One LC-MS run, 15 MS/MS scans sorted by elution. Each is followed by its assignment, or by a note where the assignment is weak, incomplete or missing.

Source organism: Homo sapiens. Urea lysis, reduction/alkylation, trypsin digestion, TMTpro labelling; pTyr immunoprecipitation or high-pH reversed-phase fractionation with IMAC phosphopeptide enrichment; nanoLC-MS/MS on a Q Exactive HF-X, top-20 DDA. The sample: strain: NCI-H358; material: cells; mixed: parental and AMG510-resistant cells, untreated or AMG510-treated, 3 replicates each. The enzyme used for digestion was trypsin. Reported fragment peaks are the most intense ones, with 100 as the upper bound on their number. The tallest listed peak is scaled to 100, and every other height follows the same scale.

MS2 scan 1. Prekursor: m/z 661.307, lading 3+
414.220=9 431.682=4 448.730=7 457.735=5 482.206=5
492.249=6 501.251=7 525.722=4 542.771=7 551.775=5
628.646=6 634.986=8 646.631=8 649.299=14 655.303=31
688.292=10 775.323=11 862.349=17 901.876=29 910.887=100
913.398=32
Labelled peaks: 414.220 b5-H2O²⁺ | 431.682 y7²⁺ | 457.735 b6-H2O²⁺ | 482.206 y8²⁺ | 501.251 b7-H2O²⁺ | 525.722 y9²⁺ | 551.775 b8-H2O²⁺ | 628.646 p-H3PO4³⁺ | 655.303 p-H2O³⁺ | 688.292 y5 | 775.323 y6 | 862.349 y7
Suggested sequence: (tmtpro)-HNSTTSSTSSGGY(ph)RR (0.80)

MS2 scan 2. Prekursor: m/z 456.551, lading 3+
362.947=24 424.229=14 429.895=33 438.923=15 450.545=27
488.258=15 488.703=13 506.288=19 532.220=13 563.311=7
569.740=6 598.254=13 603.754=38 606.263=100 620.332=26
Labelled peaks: 450.545 p-H2O³⁺ | 488.258 y4-NH3 | 488.703 y9²⁺ | 506.288 b3 | 563.311 b4 | 620.332 b5
Suggested sequence: (tmtpro)-SGGGGY(ph)SSRR (0.80)

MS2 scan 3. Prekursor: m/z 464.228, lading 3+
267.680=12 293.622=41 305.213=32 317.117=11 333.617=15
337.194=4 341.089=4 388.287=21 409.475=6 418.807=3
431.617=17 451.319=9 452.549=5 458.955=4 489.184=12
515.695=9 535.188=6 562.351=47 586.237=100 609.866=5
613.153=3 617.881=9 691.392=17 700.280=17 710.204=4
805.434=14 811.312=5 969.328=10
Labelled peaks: 293.622 y4²⁺ | 305.213 tag ion | 489.184 y3 | 586.237 y4 | 691.392 b4 | 700.280 y5 | 805.434 b5
Suggested sequence: (tmtpro)-VSEANPS(ph)FR (0.75)

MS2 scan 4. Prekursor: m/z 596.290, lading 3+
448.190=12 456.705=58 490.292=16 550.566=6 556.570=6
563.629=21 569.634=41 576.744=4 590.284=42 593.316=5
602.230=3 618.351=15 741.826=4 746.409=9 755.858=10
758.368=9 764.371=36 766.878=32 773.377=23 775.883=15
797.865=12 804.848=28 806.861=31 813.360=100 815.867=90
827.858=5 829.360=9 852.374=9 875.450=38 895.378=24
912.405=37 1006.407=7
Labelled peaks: 448.190 y7-NH3²⁺ | 456.705 y7²⁺ | 490.292 b2 | 563.629 p-H3PO4³⁺ | 576.744 y9-NH3²⁺ | 590.284 p-H2O³⁺ | 593.316 b8²⁺ | 602.230 y4 | 618.351 b3 | 746.409 b4 | 797.865 b11-H2O²⁺ | 875.450 b5 | 895.378 y7-NH3 | 912.405 y7
Suggested sequence: (tmtpro)-GQQQEPGRY(ph)PSR (0.98)
Molecular formula: C66[13C]7H117N22[15N]2O26P | Matched intensity: 39% | Bonds covered: 5 of 11 | Protein match: Bromodomain adjacent to zinc finger domain protein 1A (BAZ1A, Q9NRL2) | Residues: 1286-1297

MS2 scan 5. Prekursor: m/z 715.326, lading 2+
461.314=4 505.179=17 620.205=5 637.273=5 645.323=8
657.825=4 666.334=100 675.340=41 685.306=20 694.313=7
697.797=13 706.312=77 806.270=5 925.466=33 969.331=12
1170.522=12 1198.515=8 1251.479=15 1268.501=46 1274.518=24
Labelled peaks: 461.314 b1 | 505.179 y3 | 620.205 y4 | 666.334 p-H3PO4²⁺ | 706.312 p-H2O²⁺ | 806.270 y6 | 925.466 b5 | 969.331 y7
Suggested sequence: (tmtpro)-RYGEDY(ph)SR (0.98)
Molecular formula: C52[13C]7H90N15[15N]2O22P | Matched intensity: 55% | Bonds covered: 4 of 7 | Protein match: Epsin-3 (EPN3, Q9H201) | Residues: 171-178

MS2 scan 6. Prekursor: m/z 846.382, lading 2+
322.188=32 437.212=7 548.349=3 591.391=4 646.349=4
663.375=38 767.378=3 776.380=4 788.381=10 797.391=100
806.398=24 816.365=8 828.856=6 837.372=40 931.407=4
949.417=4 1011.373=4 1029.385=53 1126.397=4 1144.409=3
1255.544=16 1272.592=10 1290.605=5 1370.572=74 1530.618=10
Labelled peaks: 322.188 y2 | 437.212 y3 | 548.349 b2 | 646.349 b3-NH3 | 663.375 b3 | 797.391 p-H3PO4²⁺ | 837.372 p-H2O²⁺ | 1011.373 y7-H2O | 1029.385 y7 | 1126.397 y8-H2O | 1144.409 y8 | 1255.544 b7 | 1370.572 b8
Suggested sequence: (tmtpro)-SRDPHY(ph)DDFR (0.90)
Molecular formula: C64[13C]7H104N19[15N]2O25P | Matched intensity: 81% | Bonds covered: 4 of 9 | Protein match: Lipolysis-stimulated lipoprotein receptor (LSR, Q86X29) | Residues: 546-555

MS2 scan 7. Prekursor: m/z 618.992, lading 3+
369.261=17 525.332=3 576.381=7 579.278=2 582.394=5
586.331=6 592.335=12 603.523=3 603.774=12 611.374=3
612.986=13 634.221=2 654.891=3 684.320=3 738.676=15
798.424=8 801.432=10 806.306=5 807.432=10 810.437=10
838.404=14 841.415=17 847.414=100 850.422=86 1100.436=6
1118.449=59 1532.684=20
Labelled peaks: 369.261 b1²⁺ | 525.332 b4²⁺ | 586.331 p-H3PO4³⁺ | 611.374 b6²⁺ | 612.986 p-H2O³⁺ | 634.221 y4 | 654.891 b7²⁺ | 806.306 y6 | 1100.436 y9-H2O | 1118.449 y9
Suggested sequence: (tmtpro)-K(tmtpro)PSQTASY(ph)ER (0.90)
Molecular formula: C65[13C]14H130N17[15N]4O27P | Matched intensity: 26% | Bonds covered: 4 of 9 | Protein match: RelA-associated inhibitor (PPP1R13L, Q8WUF5) | Residues: 262-271

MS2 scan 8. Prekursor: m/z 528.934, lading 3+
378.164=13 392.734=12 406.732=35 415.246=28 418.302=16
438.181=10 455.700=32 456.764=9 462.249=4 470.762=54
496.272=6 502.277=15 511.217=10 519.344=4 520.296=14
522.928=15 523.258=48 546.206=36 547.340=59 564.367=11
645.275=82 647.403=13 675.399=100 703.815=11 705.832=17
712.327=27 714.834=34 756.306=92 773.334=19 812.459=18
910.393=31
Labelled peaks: 406.732 b4²⁺ | 418.302 b1 | 455.700 y7²⁺ | 462.249 b5-NH3²⁺ | 470.762 b5²⁺ | 496.272 p-H3PO4³⁺ | 511.217 y8-NH3²⁺ | 519.344 a2 | 520.296 b6²⁺ | 522.928 p-H2O³⁺ | 523.258 p-NH3³⁺ | 546.206 y4 | 547.340 b2 | 645.275 y5 | 647.403 a3 | 675.399 b3 | 756.306 y6-NH3 | 773.334 y6 | 812.459 b4 | 910.393 y7
Suggested sequence: (tmtpro)-LEQHQVY(ph)GAR (0.99)
Molecular formula: C60[13C]7H107N18[15N]2O22P | Matched intensity: 79% | Bonds covered: 6 of 9 | Protein match: Rho GTPase-activating protein 32 (ARHGAP32, A7KAX9) | Residues: 1514-1523

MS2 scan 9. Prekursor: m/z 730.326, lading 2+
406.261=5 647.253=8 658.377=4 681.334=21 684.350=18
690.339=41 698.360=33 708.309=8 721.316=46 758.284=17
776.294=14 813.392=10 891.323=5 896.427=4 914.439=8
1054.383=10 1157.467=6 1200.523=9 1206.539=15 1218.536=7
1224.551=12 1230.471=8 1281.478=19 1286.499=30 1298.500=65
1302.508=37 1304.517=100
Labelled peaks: 406.261 b1 | 647.253 y4 | 681.334 p-H3PO4²⁺ | 684.350 b3 | 721.316 p-H2O²⁺ | 758.284 y5-H2O | 776.294 y5 | 813.392 b4 | 891.323 y6 | 896.427 b5-H2O | 914.439 b5 | 1054.383 y7 | 1157.467 b6
Suggested sequence: (tmtpro)-TYDETY(ph)QR (0.99)
Molecular formula: C54[13C]7H92N13[15N]2O24P | Matched intensity: 30% | Bonds covered: 6 of 7 | Protein match: Protein phosphatase 1 regulatory subunit 12A (PPP1R12A, O14974) | Residues: 761-768

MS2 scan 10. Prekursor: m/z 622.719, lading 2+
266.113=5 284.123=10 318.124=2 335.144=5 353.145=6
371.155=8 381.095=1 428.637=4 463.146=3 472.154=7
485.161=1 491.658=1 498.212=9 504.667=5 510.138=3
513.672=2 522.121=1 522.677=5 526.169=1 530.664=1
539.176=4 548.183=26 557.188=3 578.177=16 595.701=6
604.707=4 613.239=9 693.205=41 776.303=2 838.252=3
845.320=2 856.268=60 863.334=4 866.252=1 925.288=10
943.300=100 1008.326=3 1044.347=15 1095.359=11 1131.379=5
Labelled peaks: 284.123 b3-H2O | 318.124 y2-NH3 | 371.155 b4-H2O | 428.637 y5²⁺ | 463.146 y6-H2O²⁺ | 472.154 y6²⁺ | 513.672 y7-H2O²⁺ | 522.677 y7²⁺ | 557.188 y8-H2O²⁺ | 578.177 y3 | 693.205 y4 | 838.252 y5-H2O | 856.268 y5 | 925.288 y6-H2O | 943.300 y6 | 1044.347 y7 | 1131.379 y8
Suggested sequence: (ac)-ASTSYDY(ph)C(cam)R (0.85); alternatively (ac)-ASTSY(ph)DYC(cam)R (0.10)
The fragments leave the site open.
Molecular formula: C48H70N13O22PS | Matched intensity: 73% | Bonds covered: 6 of 8 | Protein match: Bone marrow stromal antigen 2 (BST2, Q10589) | Residues: 2-10

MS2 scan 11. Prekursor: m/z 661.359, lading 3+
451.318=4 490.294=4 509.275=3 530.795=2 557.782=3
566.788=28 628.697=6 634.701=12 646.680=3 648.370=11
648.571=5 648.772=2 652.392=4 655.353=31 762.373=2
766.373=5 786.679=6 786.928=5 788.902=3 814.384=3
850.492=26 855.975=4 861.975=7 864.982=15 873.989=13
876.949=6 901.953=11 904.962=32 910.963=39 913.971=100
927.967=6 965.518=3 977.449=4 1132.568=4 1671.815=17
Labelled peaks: 451.318 y1 | 509.275 b5²⁺ | 557.782 b6-H2O²⁺ | 566.788 b6²⁺ | 628.697 p-H3PO4³⁺ | 652.392 y3 | 655.353 p-H2O³⁺ | 762.373 b3 | 766.373 b10²⁺ | 788.902 y10²⁺ | 850.492 y5 | 965.518 y6 | 1132.568 b6
Suggested sequence: (tmtpro)-TIY(ph)VRDPTSNK(tmtpro) (0.99)
Molecular formula: C72[13C]14H143N18[15N]4O28P | Matched intensity: 28% | Bonds covered: 6 of 10 | Protein match: Tyrosine-protein kinase Lyn (LYN, P07948) | Residues: 30-40

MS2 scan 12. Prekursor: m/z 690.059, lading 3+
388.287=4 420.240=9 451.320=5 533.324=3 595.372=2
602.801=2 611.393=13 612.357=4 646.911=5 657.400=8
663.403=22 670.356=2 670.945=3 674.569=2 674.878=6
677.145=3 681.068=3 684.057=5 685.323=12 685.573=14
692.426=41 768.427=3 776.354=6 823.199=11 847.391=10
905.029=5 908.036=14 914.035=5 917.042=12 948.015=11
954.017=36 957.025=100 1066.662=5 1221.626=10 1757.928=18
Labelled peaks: 420.240 b1 | 451.320 y1 | 533.324 b2 | 595.372 y3 | 611.393 y6²⁺ | 646.911 y7²⁺ | 657.400 p-H3PO4³⁺ | 684.057 p-H2O³⁺ | 692.426 y4 | 768.427 y8²⁺ | 776.354 b3 | 847.391 b4
Suggested sequence: (tmtpro)-DLY(ph)APK(tmtpro)PSGK(tmtpro) (0.99)
Molecular formula: C73[13C]21H154N15[15N]6O27P | Matched intensity: 27% | Bonds covered: 7 of 9 | Protein match: Protocadherin-1 (PCDH1, Q08174) | Residues: 895-904

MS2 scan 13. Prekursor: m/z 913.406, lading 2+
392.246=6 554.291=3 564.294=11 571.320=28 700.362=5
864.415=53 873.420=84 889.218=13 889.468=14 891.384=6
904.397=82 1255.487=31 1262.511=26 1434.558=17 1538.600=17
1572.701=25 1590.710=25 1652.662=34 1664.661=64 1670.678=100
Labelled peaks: 392.246 b1 | 554.291 y5-NH3 | 564.294 b3 | 571.320 y5 | 700.362 y6 | 864.415 p-H3PO4²⁺ | 904.397 p-H2O²⁺ | 1255.487 b8 | 1262.511 y10 | 1434.558 y12 | 1538.600 b11
Suggested sequence: (tmtpro)-SGDY(ph)STMEGPELR (0.90)
Molecular formula: C67[13C]7H118N17[15N]2O30PS | Matched intensity: 43% | Bonds covered: 5 of 12 | Protein match: Rho GTPase-activating protein 39 (ARHGAP39, Q9C0H5) | Residues: 445-457

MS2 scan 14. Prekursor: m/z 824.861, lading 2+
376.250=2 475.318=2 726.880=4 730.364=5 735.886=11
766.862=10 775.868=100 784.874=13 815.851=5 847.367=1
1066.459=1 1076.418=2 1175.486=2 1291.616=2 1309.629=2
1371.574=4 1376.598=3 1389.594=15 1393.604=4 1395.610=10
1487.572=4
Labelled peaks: 376.250 b1 | 475.318 b2 | 775.868 p-H3PO4²⁺ | 815.851 p-H2O²⁺ | 1066.459 b6 | 1076.418 y8-H3PO4 | 1175.486 y9-H3PO4 | 1376.598 b9-H3PO4
Suggested sequence: (tmtpro)-AVC(cam)STY(ph)LQS(ph)R (0.35); alternatively (tmtpro)-AVC(cam)S(ph)TYLQS(ph)R (0.30); alternatively (tmtpro)-AVC(cam)S(ph)TY(ph)LQSR (0.20)
The fragments leave the site open.

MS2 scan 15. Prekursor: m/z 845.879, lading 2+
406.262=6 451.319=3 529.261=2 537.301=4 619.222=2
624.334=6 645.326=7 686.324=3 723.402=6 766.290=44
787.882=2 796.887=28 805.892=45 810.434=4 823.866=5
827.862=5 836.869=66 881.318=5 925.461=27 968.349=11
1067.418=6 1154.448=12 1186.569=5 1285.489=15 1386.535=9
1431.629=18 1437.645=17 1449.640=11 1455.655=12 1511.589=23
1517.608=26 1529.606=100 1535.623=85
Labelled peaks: 406.262 b1 | 537.301 b2 | 619.222 y4 | 624.334 b3 | 723.402 b4 | 766.290 y5 | 796.887 p-H3PO4²⁺ | 810.434 b5 | 836.869 p-H2O²⁺ | 881.318 y6 | 925.461 b6 | 968.349 y7 | 1067.418 y8 | 1154.448 y9 | 1186.569 b8 | 1285.489 y10
Suggested sequence: (tmtpro)-TMSVSDFNY(ph)SR (0.99)
Molecular formula: C63[13C]7H109N16[15N]2O26PS | Matched intensity: 40% | Bonds covered: 8 of 10 | Protein match: Erbin (ERBIN, Q96RT1) | Residues: 1156-1166